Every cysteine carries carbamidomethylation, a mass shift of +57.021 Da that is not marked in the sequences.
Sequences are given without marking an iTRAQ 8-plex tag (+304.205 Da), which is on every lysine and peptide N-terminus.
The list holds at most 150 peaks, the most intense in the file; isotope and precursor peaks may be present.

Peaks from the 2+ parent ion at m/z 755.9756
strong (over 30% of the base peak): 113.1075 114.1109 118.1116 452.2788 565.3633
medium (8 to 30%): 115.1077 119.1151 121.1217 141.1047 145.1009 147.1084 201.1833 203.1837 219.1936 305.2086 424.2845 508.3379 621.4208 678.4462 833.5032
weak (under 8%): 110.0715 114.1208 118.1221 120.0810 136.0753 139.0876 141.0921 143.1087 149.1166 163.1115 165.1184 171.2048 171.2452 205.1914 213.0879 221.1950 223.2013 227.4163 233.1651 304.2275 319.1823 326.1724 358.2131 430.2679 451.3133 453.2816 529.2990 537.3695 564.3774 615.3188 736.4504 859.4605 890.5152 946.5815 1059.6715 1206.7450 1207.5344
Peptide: FILPDLGK
Estimated confidence: 99%
Modified residues: only the fixed ones; Precursor mass error: -0.9 ppm; Cleavages seen: 7 of 7; Measured neutral mass: 1509.937 Da; Cleavage: one end was not made by the enzyme; Order taken from the database: none
Labelled peaks: 113.11 reporter; 114.11 reporter; 114.12 reporter; 115.11 reporter; 118.11 reporter; 118.12 reporter; 119.12 reporter; 121.12 reporter; 213.09 internal-PD; 305.21 cleaved tag; 326.17 internal-LPD; 424.28 a1; 451.31 y1; 452.28 b1; 453.28 b1 13C; 508.34 y2; 537.37 a2; 565.36 b2; 621.42 y3; 678.45 b3; 736.45 y4; 833.50 y5; 890.52 b5; 946.58 y6; 1059.67 y7

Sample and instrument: Species: Capra hircus. Sample conditions: strain: Anhui white goat; material: ovary; itraq mix: prepubertal and pubertal ovaries. Proteolysis: trypsin. Instrument | Q Exactive HF.